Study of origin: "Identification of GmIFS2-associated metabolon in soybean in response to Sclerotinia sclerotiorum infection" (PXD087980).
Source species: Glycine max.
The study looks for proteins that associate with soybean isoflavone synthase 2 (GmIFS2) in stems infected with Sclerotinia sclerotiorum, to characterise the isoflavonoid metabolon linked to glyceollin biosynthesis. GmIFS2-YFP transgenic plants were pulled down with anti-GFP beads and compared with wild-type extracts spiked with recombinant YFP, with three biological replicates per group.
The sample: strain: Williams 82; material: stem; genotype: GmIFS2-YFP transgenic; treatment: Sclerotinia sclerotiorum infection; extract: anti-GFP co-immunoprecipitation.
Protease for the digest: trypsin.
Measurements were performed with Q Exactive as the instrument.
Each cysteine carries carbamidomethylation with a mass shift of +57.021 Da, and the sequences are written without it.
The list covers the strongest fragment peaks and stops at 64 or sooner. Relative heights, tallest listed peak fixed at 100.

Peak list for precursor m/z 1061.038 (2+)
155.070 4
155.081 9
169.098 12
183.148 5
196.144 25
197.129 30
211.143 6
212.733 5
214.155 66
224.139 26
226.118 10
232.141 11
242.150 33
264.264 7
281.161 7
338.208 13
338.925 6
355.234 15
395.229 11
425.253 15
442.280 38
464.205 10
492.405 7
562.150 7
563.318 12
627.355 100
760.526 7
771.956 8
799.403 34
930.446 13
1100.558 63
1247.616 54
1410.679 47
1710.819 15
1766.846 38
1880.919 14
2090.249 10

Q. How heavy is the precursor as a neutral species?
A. The m/z less the proton mass (1.00728), all multiplied by 2, is 2120.061 Da.

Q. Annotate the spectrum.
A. internal GP (155.081), internal PA (169.098), internal PI-CO (183.148), internal PI (211.143), a2 (214.155), b2-H2O (224.139), internal QP (226.118), y2 (232.141), b2 (242.150), b3-NH3 (338.208), b3 (355.234), b4-NH3 (395.229), y4-NH3 (425.253), y4 (442.280), b6-NH3 (563.318), y6 (627.355), y8 (799.403), y9 (930.446), y11 (1100.558), y12 (1247.616), y13 (1410.679), y17 (1766.846)

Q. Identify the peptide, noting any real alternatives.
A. QLIGPAMYFGLMGDGQPIGR
Est. probability: 99%